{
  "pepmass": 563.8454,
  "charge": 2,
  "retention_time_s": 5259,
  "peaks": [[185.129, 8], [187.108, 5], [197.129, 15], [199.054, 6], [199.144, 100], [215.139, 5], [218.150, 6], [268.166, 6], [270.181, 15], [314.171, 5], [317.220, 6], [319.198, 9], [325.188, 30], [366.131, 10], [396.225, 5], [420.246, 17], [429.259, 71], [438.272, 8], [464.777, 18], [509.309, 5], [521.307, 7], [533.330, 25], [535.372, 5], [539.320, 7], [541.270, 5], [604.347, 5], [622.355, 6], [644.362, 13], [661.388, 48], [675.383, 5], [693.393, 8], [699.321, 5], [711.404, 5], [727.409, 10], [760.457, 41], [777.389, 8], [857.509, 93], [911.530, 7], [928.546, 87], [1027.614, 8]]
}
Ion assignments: y2 +AK (218.15), y3 +T (319.20), y4 +T (420.25), y5 +L (533.33), y6 +Q (661.39), y7 +V (760.46), y8 +P (857.51), y8^2 (429.26), y9 +A (928.55), y9^2 (464.78), y10 +V (1027.61), b2 +VV (199.14), b3 +A (270.18), y6-NH3 (644.36), int. PV (197.13), int. LT (215.14), int. VAP (268.17), int. PVQ (325.19), int. APVQ (396.23), int. PVQL (438.27), int. PVQLT (539.32)
Suggested sequence: VVAPVQLTTAK
Estimated confidence: 0.99
Mods: none
Chemical formula: C51H91N13O15
Error: +0.4 ppm
Protein match: Multidrug resistance protein, AcrA/AcrE family (CT1288, Q8KCW9)
Location: 140-150
Neutral mass: 1125.676 Da
Order not shown by the fragments: A10-K11

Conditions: The material is from Chlorobaculum tepidum TLS. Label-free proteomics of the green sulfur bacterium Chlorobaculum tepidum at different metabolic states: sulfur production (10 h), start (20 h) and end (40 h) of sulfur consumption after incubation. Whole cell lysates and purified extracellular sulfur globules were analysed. Sample details: material: whole cell lysate; time: 40 hours post incubation. For digestion, trypsin was used. Method used for fragmentation: HCD.